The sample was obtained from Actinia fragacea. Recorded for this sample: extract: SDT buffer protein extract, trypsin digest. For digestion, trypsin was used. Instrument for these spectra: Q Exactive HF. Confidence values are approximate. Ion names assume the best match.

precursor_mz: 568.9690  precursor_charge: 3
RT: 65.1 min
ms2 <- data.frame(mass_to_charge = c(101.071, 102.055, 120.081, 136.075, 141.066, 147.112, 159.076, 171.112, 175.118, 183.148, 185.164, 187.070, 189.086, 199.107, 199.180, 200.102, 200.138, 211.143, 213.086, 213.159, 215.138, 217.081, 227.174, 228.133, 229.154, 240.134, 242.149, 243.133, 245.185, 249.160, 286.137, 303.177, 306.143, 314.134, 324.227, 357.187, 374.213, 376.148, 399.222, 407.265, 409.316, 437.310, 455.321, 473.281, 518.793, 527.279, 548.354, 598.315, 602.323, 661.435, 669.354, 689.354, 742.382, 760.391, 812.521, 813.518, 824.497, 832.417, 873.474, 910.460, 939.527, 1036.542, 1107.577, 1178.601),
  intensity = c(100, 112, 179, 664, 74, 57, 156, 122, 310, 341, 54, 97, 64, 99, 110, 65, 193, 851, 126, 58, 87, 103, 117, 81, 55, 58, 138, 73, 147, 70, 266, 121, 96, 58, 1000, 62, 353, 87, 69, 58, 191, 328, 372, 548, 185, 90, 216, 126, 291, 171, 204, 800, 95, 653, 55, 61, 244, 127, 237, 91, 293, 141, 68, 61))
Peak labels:
175.118 y1 +R
303.177 y2 +Q
374.213 y3 +A
473.281 y4 +V
602.323 y5 +E
689.354 y6 +S
760.391 y7 +A
873.474 y8 +L
1036.542 y9 +Y
1107.577 y10 +A
1178.601 y11 +A
187.070 b2 +AD
286.137 b3 +V
399.222 b4 +L
527.279 b5 +Q
598.315 b6 +A
669.354 b7 +A
832.417 b8 +Y
357.187 y3-NH3
742.382 y7-H2O
159.076 a2
171.112 VA internal
185.164 VL-CO internal
189.086 SE-CO internal
200.102 QA internal
213.159 VL internal
217.081 SE internal
242.149 LQ internal
306.143 AAY internal
101.071 Imm-Q
102.055 Imm-E
136.075 Imm-Y
Proposed peptide: ADVLQAAYLASEVAQR (prob. 99%)
Modifications: none | Chemical formula: C74H121N21O25 | Calculated mass: 1703.8842 Da | Intensity explained: 51% | Backbone bonds with an ion: 14 of 15 | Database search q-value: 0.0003 | From protein: Proliferation-associated protein 2G4-like (LOC116288113, A0A6P8HDR9) | Location: 181-196 | Order taken from the database: A1-D2